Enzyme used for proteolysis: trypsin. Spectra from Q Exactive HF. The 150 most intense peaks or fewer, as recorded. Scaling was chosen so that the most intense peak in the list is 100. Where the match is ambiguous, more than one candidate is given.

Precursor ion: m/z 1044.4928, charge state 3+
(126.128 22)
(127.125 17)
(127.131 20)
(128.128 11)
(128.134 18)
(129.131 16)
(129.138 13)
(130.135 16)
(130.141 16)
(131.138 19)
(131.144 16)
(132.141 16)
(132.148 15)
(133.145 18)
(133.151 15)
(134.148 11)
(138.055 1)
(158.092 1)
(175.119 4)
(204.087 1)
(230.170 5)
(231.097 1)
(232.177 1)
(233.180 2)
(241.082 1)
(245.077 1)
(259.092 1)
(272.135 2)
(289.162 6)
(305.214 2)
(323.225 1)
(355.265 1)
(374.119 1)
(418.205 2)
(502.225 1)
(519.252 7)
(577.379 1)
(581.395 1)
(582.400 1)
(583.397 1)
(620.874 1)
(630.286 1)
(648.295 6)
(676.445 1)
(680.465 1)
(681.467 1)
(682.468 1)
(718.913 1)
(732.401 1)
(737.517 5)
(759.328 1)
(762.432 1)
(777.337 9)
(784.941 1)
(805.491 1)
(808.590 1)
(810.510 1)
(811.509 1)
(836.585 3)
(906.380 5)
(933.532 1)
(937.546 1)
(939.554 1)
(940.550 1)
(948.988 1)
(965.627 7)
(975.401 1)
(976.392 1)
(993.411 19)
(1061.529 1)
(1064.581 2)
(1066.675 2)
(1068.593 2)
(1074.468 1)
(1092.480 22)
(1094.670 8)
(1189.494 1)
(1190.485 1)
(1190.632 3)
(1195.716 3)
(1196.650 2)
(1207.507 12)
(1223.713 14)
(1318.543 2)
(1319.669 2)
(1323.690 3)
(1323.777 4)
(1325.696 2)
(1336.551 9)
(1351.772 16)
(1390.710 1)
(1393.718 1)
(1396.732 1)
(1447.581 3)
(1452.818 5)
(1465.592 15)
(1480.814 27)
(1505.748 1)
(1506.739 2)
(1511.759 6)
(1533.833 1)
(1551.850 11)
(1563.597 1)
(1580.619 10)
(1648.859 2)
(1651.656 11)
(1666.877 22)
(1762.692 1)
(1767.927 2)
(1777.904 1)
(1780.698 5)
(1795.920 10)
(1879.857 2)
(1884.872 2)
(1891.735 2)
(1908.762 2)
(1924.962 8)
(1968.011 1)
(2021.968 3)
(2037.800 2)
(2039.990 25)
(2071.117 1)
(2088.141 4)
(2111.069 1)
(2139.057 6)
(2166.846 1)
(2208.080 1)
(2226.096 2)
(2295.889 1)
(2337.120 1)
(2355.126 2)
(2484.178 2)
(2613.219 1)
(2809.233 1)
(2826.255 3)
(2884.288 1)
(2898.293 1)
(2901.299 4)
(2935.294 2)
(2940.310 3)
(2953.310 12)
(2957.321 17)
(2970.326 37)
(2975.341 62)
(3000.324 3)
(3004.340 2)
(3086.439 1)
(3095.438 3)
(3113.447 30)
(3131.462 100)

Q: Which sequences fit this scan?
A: (+304.21)-K(+304.21)VEEEQEADEEDVSEEETENR
Estimated probability: 99%
Competing matches: none close

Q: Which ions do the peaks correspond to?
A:
y1+ 175.12
y2+ 289.16
y3+ 418.21
y4+ 519.25
y5+ 648.30
y6+ 777.34
y7+ 906.38
y8+ 993.41
y9+ 1092.48
y10+ 1207.51
y11+ 1336.55
y12+ 1465.59
y13+ 1580.62
y14+ 1651.66
y15+ 1780.70
y16+ 1908.76
y17+ 2037.80
y18+ 2166.85
y19+ 2295.89
b1+ 737.52
b2+ 836.59
b3+ 965.63
b4+ 1094.67
b5+ 1223.71
b6+ 1351.77
b7+ 1480.81
b8+ 1551.85
b9+ 1666.88
b10+ 1795.92
b11+ 1924.96
b12+ 2039.99
b13+ 2139.06
b14+ 2226.10
b15+ 2355.13
b16+ 2484.18
b17+ 2613.22
y1-NH3+ 158.09
y2-NH3+ 272.14
y4-NH3+ 502.23
y5-H2O+ 630.29
y6-H2O+ 759.33
y8-H2O+ 975.40
y8-NH3+ 976.39
y9-H2O+ 1074.47
y10-H2O+ 1189.49
y10-NH3+ 1190.49
y11-H2O+ 1318.54
y12-H2O+ 1447.58
y13-NH3+ 1563.60
y15-H2O+ 1762.69
y16-NH3+ 1891.74
b7-NH3++ 732.40
b8-H2O+ 1533.83
b9-H2O+ 1648.86
b10-H2O+ 1777.90
b12-H2O+ 2021.97
b13-NH3++ 1061.53
b14-H2O+ 2208.08
b15-H2O+ 2337.12
b20-NH3+ 2940.31
a2+ 808.59
a4+ 1066.68
a5+ 1195.72
a6+ 1323.78
a7+ 1452.82
a10+ 1767.93
a13+ 2111.07
precursor+ 3131.46
ET internal 231.10
EE-H2O internal 241.08
DE internal 245.08
EE internal 259.09
DEE internal 374.12
intact tag 305.21
tag reporter 126.13
tag reporter 127.13
tag reporter 127.13
tag reporter 128.13
tag reporter 128.13
tag reporter 129.13
tag reporter 129.14
tag reporter 130.14
tag reporter 130.14
tag reporter 131.14
tag reporter 131.14
tag reporter 132.14
tag reporter 132.15
tag reporter 133.15
tag reporter 133.15
tag reporter 134.15